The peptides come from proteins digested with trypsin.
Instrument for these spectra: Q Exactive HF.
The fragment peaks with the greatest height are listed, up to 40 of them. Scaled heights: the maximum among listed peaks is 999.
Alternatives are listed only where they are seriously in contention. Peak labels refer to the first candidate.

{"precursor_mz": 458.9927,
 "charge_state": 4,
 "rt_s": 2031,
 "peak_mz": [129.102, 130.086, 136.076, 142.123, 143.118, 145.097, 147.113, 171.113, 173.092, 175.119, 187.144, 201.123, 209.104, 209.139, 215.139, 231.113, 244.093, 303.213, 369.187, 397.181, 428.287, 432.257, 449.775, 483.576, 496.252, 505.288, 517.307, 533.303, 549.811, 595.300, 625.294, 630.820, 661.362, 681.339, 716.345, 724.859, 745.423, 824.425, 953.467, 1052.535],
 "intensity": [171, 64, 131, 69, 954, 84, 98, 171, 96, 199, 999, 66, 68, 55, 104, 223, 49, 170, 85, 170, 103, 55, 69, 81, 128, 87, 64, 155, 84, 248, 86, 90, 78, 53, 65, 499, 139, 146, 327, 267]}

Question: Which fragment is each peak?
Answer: [(136.076, "imm(Y)"), (143.118, "a2"), (145.097, "int(TA-CO)"), (171.113, "b2"), (173.092, "int(TA)"), (175.119, "y1"), (187.144, "int(IT-CO)"), (201.123, "int(IS)"), (209.104, "int(AH)"), (215.139, "int(IT)"), (303.213, "y2"), (397.181, "int(STAH)"), (432.257, "y3"), (483.576, "y12^3"), (533.303, "y4"), (595.300, "y9^2"), (630.820, "y10^2"), (661.362, "y5"), (681.339, "y11^2"), (716.345, "y12-NH3^2"), (724.859, "y12^2"), (824.425, "y6"), (953.467, "y7"), (1052.535, "y8")]

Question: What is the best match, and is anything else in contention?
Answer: GITISTAHVEYQTEKR - 0.99

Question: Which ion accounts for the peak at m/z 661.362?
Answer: The peak at m/z 661.362 is the ion y5, which here means the last 5 residues (QTEKR), charge 1+.